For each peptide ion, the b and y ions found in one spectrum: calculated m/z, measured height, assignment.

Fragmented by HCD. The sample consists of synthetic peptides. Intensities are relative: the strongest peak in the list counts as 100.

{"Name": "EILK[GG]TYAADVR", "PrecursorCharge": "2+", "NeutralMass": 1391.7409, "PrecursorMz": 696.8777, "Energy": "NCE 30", "productMz": [175.119,243.134,274.187,389.214,460.251,519.272,531.289,575.814,598.356,632.356,694.352,699.404,795.400,1037.537,1119.568,1150.621], "I": [7,22,65,6,10,17,18,27,4,2,38,1,100,29,1,15], "annotation": ["y1","b2","y2","y3","y4","y8++","y5","y9++","b4","y10++","y6","b5","y7","y8","b9","y9"]}

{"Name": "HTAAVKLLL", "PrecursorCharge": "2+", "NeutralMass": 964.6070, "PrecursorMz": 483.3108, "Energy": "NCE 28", "productMz": [132.102,239.114,245.186,304.679,310.151,358.270,361.221,381.188,417.763,480.257,486.365,585.433,608.352,656.471,721.436,727.508,828.555,834.520], "I": [6,84,66,6,6,5,95,18,100,69,17,3,43,8,35,31,22,4], "annotation": ["y1","b2","y2","b6++","b3","y3","b7++","b4","b8++","b5","y4","y5","b6","y6","b7","y7","y8","b8"]}

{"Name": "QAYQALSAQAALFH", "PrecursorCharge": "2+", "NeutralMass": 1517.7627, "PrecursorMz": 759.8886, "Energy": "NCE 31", "productMz": [156.077,200.103,303.145,363.166,416.229,487.266,491.225,562.262,686.362,762.378,833.415,957.515,1319.674], "I": [41,100,44,27,14,16,2,5,16,1,3,35,14], "annotation": ["y1","b2","y2","b3","y3","y4","b4","b5","y6","b7","b8","y9","y12"]}

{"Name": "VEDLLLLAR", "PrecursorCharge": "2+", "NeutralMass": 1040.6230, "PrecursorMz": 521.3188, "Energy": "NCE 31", "productMz": [175.119,229.118,246.156,344.145,359.240,457.229,472.324,570.313,585.408,683.397,698.492,813.519,942.562], "I": [8,45,10,45,22,9,51,4,48,1,22,100,27], "annotation": ["y1","b2","y2","b3","y3","b4","y4","b5","y5","b6","y6","y7","y8"]}

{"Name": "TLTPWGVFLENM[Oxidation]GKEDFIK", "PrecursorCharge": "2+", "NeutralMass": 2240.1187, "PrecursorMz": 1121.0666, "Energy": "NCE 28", "productMz": [147.113,215.139,260.197,316.187,407.265,522.292,599.319,651.335,656.340,755.409,821.911,836.451,902.477,963.477,983.487,991.472,1014.001,1015.561,1048.014,1097.530,1226.572,1339.656,1486.725,1642.815], "I": [3,9,3,4,7,3,1,3,3,7,5,4,2,100,1,1,30,2,3,6,6,7,13,4], "annotation": ["y1","b2","y2","b3","y3","y4","b5","y5","b6","b7","y14++","y7","b8","y16++","y8","b17++","y17++","b9","b18++","y9","y10","y11","y12","y14"]}

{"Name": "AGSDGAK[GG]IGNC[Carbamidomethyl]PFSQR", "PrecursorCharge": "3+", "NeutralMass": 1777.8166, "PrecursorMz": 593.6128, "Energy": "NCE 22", "productMz": [129.066,175.119,216.098,303.178,317.669,331.125,388.146,390.210,397.684,454.706,459.183,483.217,493.239,537.278,539.759,573.254,634.331,660.828,696.346,701.321,724.857,782.370,794.361,814.405,825.886,854.397,871.427,908.404,965.426,985.470,1078.510,1145.500], "I": [5,2,5,2,23,10,3,8,13,5,5,10,5,10,8,25,100,17,7,10,23,17,13,12,19,12,5,6,11,7,4,6], "annotation": ["b2","y1","b3","y2","y5++","b4","b5","y3","y6++","y7++","b6","y8++","b10++","y4","y9++","b11++","y5","y10++","y11++","b7","y12++","y13++","y6","b8","y14++","y15++","b9","y7","y8","b10","y9","b11"]}

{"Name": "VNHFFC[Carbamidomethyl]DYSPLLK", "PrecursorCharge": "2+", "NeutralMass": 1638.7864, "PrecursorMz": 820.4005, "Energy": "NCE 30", "productMz": [147.113,214.119,260.197,351.178,373.281,460.690,470.334,498.246,542.221,557.366,585.737,634.264,645.314,713.845,720.429,770.866,805.345,835.456,920.372,995.487,1083.435,1142.555,1170.467,1267.520,1289.623,1380.604,1426.682,1493.688], "I": [30,4,43,100,5,2,79,30,1,19,5,8,15,52,21,11,5,10,12,28,8,62,19,2,40,8,5,1], "annotation": ["y1","b2","y2","b3","y3","b7++","y4","b4","b8++","y5","b9++","b10++","b5","y11++","y6","y12++","b6","y7","b7","y8","b8","y9","b9","b10","y10","b11","y11","b12"]}

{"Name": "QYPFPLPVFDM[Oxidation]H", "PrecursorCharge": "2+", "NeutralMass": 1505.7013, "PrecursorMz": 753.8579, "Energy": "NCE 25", "productMz": [156.077,292.129,303.112,381.168,389.182,418.139,486.236,536.250,559.771,565.208,608.297,664.276,689.829,746.387,761.329,874.413,942.508,971.466,1118.534,1215.587], "I": [5,46,8,4,7,5,28,6,4,12,100,2,10,6,86,5,1,83,7,73], "annotation": ["y1","b2","y2","y6++","b3","y3","y8++","b4","y9++","y4","y10++","y5","y11++","b6","y6","y7","b8","y8","y9","y10"]}

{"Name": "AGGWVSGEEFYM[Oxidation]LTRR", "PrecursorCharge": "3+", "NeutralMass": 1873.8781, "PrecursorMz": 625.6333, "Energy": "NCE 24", "productMz": [129.066,186.087,372.167,471.235,558.267,566.284,630.806,659.316,702.832,752.367,845.406,873.917,902.428], "I": [4,3,16,9,4,2,2,23,100,100,9,13,10], "annotation": ["b2","b3","b4","b5","b6","y8++","y9++","y10++","y11++","y12++","y13++","y14++","y15++"]}

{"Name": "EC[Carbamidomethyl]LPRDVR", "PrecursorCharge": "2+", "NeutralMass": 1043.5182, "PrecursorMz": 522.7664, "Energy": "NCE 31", "productMz": [175.119,274.187,290.081,321.688,458.245,656.318,771.345,870.414], "I": [8,100,6,1,6,1,76,2], "annotation": ["y1","y2","b2","y5++","y7++","b5","b6","b7"]}

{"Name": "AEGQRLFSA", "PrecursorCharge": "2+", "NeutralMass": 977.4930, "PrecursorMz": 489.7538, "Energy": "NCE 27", "productMz": [177.087,201.087,258.108,324.155,328.180,389.714,401.714,445.230,454.235,542.268,593.341,655.352,721.399,778.421,802.421,889.453,907.463], "I": [43,38,3,5,2,3,4,7,4,6,7,17,5,100,44,8,7], "annotation": ["y2","b2","b3","y3","b6++","y7++","b7++","b8++","y8++","b5","y5","b6","y6","y7","b7","b8","y8"]}

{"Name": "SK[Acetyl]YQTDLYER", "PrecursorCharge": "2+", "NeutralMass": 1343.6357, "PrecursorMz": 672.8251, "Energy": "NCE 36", "productMz": [175.119,258.145,304.162,421.208,467.225,580.309,695.336,796.384,924.442,1087.505], "I": [26,78,8,17,13,54,17,40,43,100], "annotation": ["y1","b2","y2","b3","y3","y4","y5","y6","y7","y8"]}